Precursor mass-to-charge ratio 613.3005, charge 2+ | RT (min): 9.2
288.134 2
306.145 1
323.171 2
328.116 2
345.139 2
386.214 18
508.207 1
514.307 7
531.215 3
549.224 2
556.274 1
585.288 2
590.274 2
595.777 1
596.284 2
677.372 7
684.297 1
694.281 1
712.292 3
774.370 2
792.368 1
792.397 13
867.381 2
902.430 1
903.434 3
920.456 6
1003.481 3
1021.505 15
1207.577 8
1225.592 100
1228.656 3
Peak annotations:
| m/z | ion |
|---|---|
| 386.21 | y4 |
| 514.31 | y5 |
| 677.37 | y6 |
| 792.40 | y7 |
| 920.46 | y8 |
| 1021.51 | y9 |
| 306.15 | b3 |
| 549.22 | b5 |
| 712.29 | b6 |
| 903.43 | y8-NH3 |
| 288.13 | b3-H2O |
| 531.22 | b5-H2O |
| 694.28 | b6-H2O |
| 684.30 | a6 |
| 1225.59 | parent |
| 345.14 | TQD internal |
Ranking:
- GFTQDYKPGGR 99%
Chemical formula: C54H80N16O17 | Monoisotopic mass: 1224.5887 Da | Matched intensity: 85% | Bonds covered: 6 of 10 | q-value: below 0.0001 | Neutral mass: 1224.586 Da | Stretches of unproven order: G1-F2, P8-R11

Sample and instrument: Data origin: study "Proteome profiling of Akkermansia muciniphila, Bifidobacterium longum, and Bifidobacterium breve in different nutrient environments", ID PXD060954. The biological source of the sample is Akkermansia muciniphila ATCC BAA-835. Sample conditions: strain: ATCC BAA-835; treatment: monoculture; medium: BHI base medium; material: cell pellet; time: 24 h. Digestion of the proteins employed trypsin. The instrument was timsTOF Pro.